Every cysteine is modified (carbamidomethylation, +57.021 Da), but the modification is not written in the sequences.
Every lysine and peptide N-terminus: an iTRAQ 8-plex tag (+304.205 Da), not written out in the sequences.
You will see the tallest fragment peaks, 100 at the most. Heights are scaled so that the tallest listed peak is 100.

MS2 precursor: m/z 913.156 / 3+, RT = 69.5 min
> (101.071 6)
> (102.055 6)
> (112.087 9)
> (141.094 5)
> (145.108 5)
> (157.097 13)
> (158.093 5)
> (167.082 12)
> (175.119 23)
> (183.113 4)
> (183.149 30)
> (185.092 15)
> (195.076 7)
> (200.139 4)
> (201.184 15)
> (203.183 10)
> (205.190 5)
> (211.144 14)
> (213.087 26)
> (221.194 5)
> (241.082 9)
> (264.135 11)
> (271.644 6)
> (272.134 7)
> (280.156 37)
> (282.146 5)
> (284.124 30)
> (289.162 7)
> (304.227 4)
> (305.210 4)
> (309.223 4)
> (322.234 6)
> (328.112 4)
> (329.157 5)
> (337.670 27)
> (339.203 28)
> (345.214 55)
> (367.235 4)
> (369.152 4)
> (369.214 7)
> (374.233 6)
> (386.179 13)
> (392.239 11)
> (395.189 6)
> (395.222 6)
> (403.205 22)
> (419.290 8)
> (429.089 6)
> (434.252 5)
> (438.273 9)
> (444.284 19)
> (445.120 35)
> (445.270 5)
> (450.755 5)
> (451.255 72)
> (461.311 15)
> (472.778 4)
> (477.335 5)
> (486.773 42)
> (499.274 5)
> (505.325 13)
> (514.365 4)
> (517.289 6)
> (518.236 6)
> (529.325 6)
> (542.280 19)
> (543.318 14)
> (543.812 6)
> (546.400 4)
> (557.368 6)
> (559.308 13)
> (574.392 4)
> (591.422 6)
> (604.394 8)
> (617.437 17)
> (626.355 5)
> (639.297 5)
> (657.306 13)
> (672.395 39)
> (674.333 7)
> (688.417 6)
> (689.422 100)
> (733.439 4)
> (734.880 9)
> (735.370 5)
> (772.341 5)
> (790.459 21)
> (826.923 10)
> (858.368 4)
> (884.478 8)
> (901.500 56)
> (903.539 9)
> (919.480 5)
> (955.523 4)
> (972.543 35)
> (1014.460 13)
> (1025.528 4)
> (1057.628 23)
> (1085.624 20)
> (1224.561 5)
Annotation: 175.119 = y1 +R, 289.162 = y2 +N, 403.205 = y3 +N, 559.308 = y4 +R, 280.156 = y4++, 674.333 = y5 +D, 337.670 = y5++, 395.189 = y6++ +D, 734.880 = y12++, 826.923 = y14++ +PS, 461.311 = b1 +R, 574.392 = b2 +L, 689.422 = b3 +D, 345.214 = b3++, 901.500 = b5 +PD, 451.255 = b5++, 972.543 = b6 +A, 486.773 = b6++, 1085.624 = b7 +I, 543.318 = b7++, 158.093 = y1-NH3, 272.134 = y2-NH3, 386.179 = y3-NH3, 542.280 = y4-NH3, 271.644 = y4-NH3++, 657.306 = y5-NH3, 329.157 = y5-NH3++, 772.341 = y6-NH3, 1014.460 = y8-NH3, 557.368 = b2-NH3, 672.395 = b3-NH3, 884.478 = b5-NH3, 955.523 = b6-NH3, 626.355 = b9-H2O++, 546.400 = a2, 1057.628 = a7, 157.097 = internal PS-CO, 167.082 = internal PS-H2O, 183.149 = internal IP-CO, 185.092 = internal PS, 211.144 = internal IP, 213.087 = internal DP, 264.135 = internal PSP-H2O, 282.146 = internal PSP, 284.124 = internal PDA, 328.112 = internal DPD, 339.203 = internal PIQ, 369.214 = internal AIPS, 395.222 = internal IPSP, 438.273 = internal PIQV, 101.071 = Imm-Q, 102.055 = Imm-E, 112.087 = Imm-R-NH3, 305.210 = whole tag, 543.812 = b7++ isotope, 735.370 = y12++ isotope
Rank 1: RLDPDAIPSPIQVIEDDRNNR
Assignment confidence: 50%
Not ruled out: RIDPDAIPSPIQVIEDDRNNR [50%]
These differ only by I and L, which have the same mass.

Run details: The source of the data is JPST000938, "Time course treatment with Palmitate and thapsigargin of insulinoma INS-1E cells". The sample was sourced from Rattus rattus. Recorded for this sample: material: INS-1E insulinoma cells; strain: INS-1E. Cleaved with trypsin. Run on LTQ Orbitrap Velos, fragmented with HCD.